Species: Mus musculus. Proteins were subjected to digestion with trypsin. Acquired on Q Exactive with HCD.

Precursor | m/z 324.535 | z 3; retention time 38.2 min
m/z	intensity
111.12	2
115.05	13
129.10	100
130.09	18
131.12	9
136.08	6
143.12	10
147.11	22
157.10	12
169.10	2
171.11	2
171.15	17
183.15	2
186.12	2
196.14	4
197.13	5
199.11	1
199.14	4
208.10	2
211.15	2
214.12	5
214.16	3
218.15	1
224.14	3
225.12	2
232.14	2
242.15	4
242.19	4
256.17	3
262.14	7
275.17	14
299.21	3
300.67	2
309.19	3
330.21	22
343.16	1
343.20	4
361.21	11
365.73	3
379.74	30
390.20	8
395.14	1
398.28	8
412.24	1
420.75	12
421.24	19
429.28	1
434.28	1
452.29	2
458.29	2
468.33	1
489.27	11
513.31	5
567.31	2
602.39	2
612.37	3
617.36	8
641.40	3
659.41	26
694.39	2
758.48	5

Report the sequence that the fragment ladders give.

Precursor m/z 324.535, charge 3+, neutral mass 970.583 Da.

y ladder, starting at 19.018 for water plus a proton, read from the C-terminus:
y1 147.11: +128.09 = K
y2 262.14: +115.03 = D
y3 361.21: +99.07 = V
y5 602.39: +241.18 = a gap that fits K + L/I (order open)
y6 659.41: +57.02 = G
y7 758.48: +99.07 = V
Last y ion to MH+: 213.11 = a gap that fits G + R, or N + V (order open)

b series | from N-terminus | start H+ (1.007):
b(n) 115.05: +114.04 = maybe N, or G + G
b(n) 214.12: +99.07 = V

That gives [114.04]VVG[241.18]VDK; these steps do not settle the rest.

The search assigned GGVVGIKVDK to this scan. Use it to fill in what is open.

- GG: calculated 114.043, observed 114.04
- IK: calculated 241.179, observed 241.18
Calculated mass 970.581 Da; observed 970.583 Da.

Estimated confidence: 98%
Peak assignments: 115.05: b2, 129.10: y1-18, 130.09: y1-17, 147.11: y1, 186.12: a3, 214.12: b3, 256.17: int. GVV, 262.14: y2, 299.21: int. GIK, 330.21: y6^2, 343.20: y3-18, 361.21: y3, 379.74: y7^2, 398.28: int. VGIK, 429.28: y8^2, 602.39: y5, 641.40: y6-18, 659.41: y6, 758.48: y7